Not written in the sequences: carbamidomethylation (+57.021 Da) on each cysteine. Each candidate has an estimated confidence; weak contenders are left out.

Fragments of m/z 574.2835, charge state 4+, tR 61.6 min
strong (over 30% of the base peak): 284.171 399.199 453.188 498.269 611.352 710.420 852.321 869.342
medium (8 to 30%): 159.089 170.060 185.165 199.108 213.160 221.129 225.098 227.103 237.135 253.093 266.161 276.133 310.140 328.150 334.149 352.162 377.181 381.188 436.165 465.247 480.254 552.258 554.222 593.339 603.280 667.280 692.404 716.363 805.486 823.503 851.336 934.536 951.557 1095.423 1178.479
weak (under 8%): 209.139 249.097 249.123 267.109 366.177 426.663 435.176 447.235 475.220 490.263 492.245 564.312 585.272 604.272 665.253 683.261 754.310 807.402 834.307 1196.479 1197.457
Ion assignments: 284.17 y2 +HK | 399.20 y3 +N[+0.9840] | 498.27 y4 +V | 611.35 y5 +L | 710.42 y6 +V | 823.50 y7 +L | 951.56 y8 +Q | 453.19 b3 +WEH | 552.26 b4 +V | 667.28 b5 +D | 334.15 b5^2+ | 754.31 b6 +S | 869.34 b7 +D | 435.18 b7^2+ | 1095.42 b9 +PE | 1196.48 b10 +T | 266.16 y2-H2O | 381.19 y3-H2O | 480.25 y4-H2O | 934.54 y8-NH3 | 851.34 b7-H2O | 1178.48 b10-H2O | 185.17 internal LV-CO | 199.11 internal PE-CO | 209.14 internal HV-CO | 213.16 internal LV | 221.13 internal TF-CO | 225.10 internal N[+0.9840]H-CO | 227.10 internal PE | 237.14 internal HV | 249.10 internal EH-H2O | 249.12 internal TF | 253.09 internal N[+0.9840]H | 267.11 internal EH | 276.13 internal FQ | 310.14 internal PET-H2O | 328.15 internal PET | 352.16 internal HVD | 366.18 internal EHV | 377.18 internal TFQ | 465.25 internal LVN[+0.9840]H | 475.22 internal PETF | 490.26 internal TFQL | 603.28 internal PETFQ | 716.36 internal PETFQL | 159.09 imm. W
Rank 1: WEHVDSDPETFQLVLVN[+0.9840]HK
Confidence: very strong
Mods: deamidation on N17 | Formula: C104H152N26O33 | Calculated monoisotopic mass: 2293.1015 Da | Precursor mass error: +1.5 ppm | Matched intensity: 82% | Cleavages seen: 14 of 18 | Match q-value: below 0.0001 | Species: Sordaria macrospora | Measured neutral mass: 2293.105 Da

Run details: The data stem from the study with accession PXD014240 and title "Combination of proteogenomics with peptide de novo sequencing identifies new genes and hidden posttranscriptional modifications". The sample is from Sordaria macrospora. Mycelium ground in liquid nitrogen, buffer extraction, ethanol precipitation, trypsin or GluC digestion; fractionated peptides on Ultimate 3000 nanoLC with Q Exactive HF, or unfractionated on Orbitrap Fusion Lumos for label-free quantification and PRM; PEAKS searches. The sample: strain: R19027 (wild type); genotype: wild type; genome: PRJNA391581; material: mycelium; time: 7 days; medium: BMM liquid medium; method: trypsin digestion, pH 8. Protein cleavage by trypsin.